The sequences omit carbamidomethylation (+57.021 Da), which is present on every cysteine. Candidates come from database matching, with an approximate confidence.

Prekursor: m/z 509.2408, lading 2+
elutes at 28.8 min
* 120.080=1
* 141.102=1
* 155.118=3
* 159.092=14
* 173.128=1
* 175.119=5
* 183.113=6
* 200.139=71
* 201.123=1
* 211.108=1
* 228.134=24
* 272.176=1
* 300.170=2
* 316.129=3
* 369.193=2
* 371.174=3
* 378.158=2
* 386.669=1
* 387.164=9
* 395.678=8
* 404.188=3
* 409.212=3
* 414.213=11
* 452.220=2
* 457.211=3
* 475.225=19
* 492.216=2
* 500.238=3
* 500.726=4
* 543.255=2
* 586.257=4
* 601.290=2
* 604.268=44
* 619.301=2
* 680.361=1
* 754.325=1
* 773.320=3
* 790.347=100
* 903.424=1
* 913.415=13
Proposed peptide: NLWEANDR [99%]
Mods: none; Calculated monoisotopic mass: 1016.4676 Da; Mass error: -0.5 ppm; Intensity explained: 89%; Cleavages seen: 6 of 7; Observed mass: 1016.467 Da; Order not shown by the fragments: N6-D7
Explained peaks: 175.119 = y1 +R | 404.188 = y3 +ND | 475.225 = y4 +A | 604.268 = y5 +E | 790.347 = y6 +W | 395.678 = y6^2 | 903.424 = y7 +L | 452.220 = y7^2 | 228.134 = b2 +NL | 414.213 = b3 +W | 543.255 = b4 +E | 387.164 = y3-17 | 457.211 = y4-18 | 586.257 = y5-18 | 773.320 = y6-17 | 386.669 = y6-18^2 | 211.108 = b2-17 | 200.139 = a2 | 500.238 = prec-18^2 | 500.726 = prec-17^2 | 272.176 = int(LW-28) | 300.170 = int(LW) | 316.129 = int(WE) | 159.092 = imm W

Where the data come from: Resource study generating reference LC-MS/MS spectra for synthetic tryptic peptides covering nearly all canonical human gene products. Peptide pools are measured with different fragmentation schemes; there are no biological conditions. The sample: run type: standard. Fragmentation technique: HCD. No biological sample was used; the peptides were synthesised.